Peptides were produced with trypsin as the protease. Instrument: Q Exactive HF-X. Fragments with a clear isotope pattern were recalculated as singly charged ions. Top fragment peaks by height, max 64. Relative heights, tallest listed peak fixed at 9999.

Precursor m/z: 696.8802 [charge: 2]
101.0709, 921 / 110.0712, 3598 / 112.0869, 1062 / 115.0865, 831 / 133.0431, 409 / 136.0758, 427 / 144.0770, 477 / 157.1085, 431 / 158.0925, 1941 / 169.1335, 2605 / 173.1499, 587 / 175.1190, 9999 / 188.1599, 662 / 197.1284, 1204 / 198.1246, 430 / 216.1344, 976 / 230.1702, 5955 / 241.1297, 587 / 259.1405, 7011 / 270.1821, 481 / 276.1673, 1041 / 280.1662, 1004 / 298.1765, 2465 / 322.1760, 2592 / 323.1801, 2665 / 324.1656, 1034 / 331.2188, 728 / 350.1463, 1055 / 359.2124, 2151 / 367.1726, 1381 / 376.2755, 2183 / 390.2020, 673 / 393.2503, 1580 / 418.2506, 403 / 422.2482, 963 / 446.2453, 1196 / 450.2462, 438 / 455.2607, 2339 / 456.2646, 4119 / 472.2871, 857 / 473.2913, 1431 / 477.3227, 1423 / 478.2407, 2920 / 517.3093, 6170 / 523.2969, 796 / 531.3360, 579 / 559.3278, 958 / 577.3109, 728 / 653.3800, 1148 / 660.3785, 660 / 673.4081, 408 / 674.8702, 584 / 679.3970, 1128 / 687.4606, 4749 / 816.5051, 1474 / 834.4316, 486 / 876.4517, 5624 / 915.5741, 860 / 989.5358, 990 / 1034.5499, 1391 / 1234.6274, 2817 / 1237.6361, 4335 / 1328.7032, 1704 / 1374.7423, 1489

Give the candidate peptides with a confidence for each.
[+229.1629]-ESLTTDLQTR
Estimated probability: 99%

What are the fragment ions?
m/z 175.1190: y1
m/z 259.1405: y2-NH3
m/z 517.3093: y4
m/z 230.1702: intact tag
m/z 876.4517: b6
m/z 359.2124: b1
m/z 158.0925: y1-NH3
m/z 1034.5499: y9
m/z 446.2453: b2
m/z 112.0869: imm(R-NH3)
m/z 276.1673: y2
m/z 989.5358: b7
m/z 559.3278: b3
m/z 101.0709: imm(Q)
m/z 331.2188: a1
m/z 660.3785: b4
m/z 531.3360: a3
m/z 834.4316: y7
m/z 157.1085: y1-H2O
m/z 418.2506: a2